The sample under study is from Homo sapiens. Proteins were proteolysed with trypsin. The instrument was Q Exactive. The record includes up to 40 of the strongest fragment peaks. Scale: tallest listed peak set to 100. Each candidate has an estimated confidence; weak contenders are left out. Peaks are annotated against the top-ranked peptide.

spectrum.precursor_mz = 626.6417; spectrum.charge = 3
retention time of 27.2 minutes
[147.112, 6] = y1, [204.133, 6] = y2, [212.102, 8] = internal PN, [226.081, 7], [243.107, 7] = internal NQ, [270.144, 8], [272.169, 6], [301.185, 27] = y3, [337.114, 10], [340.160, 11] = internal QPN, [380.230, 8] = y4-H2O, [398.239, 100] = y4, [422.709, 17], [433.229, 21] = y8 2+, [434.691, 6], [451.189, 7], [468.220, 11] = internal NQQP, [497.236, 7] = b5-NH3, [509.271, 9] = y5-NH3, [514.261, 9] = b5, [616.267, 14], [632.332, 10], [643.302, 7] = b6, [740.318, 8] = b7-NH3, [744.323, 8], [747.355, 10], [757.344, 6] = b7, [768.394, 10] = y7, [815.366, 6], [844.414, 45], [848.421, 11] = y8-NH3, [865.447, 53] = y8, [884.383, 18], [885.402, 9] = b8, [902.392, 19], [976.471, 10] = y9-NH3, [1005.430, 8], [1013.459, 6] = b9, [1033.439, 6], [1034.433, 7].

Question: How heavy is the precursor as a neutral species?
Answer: Multiplying (m/z − 1.00728) by 3 gives a neutral mass of 1876.903 Da.

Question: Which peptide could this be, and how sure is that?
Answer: LGTNQENQQPNQQPPGK [secure]
Further peaks fit a co-eluting peptide: ERNTDQASMPDNTAAQK (3+), giving b5 616.267, y6 632.332, b6 744.323, y7 747.355, b7 815.366, y8 844.414, b8 902.392, b9 1033.439